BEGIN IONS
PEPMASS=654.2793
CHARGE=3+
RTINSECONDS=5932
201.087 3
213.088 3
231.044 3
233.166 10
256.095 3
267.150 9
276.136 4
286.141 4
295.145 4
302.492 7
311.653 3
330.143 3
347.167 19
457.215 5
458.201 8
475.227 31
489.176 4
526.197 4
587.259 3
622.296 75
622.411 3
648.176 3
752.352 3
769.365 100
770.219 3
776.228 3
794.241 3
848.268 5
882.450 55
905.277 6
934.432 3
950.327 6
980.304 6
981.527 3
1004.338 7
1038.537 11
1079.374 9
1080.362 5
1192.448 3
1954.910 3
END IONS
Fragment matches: 201.09 [int(AE)], 267.15 [int(FF-CO)], 276.14 [int(FQ)], 286.14 [int(EGV)], 295.15 [int(FF)], 311.65 [y5 2+], 330.14 [y3-NH3], 347.17 [y3], 457.22 [y4-H2O], 458.20 [y4-NH3], 475.23 [y4], 622.30 [y5], 769.37 [y6], 776.23 [b5-H2O], 794.24 [b5], 882.45 [y7], 905.28 [b6-H2O], 980.30 [b7], 981.53 [y8], 1038.54 [y9], 1079.37 [b8], 1192.45 [b9]
First choice: GEC[Glutathione]QAEGVLFFQGDR (0.80) / something else (0.20)

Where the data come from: The sample originates from Homo sapiens. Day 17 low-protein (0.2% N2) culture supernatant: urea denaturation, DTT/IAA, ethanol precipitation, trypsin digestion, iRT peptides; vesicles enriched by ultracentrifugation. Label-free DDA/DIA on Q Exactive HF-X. The digest was prepared with trypsin. The experiment used HCD for fragmentation.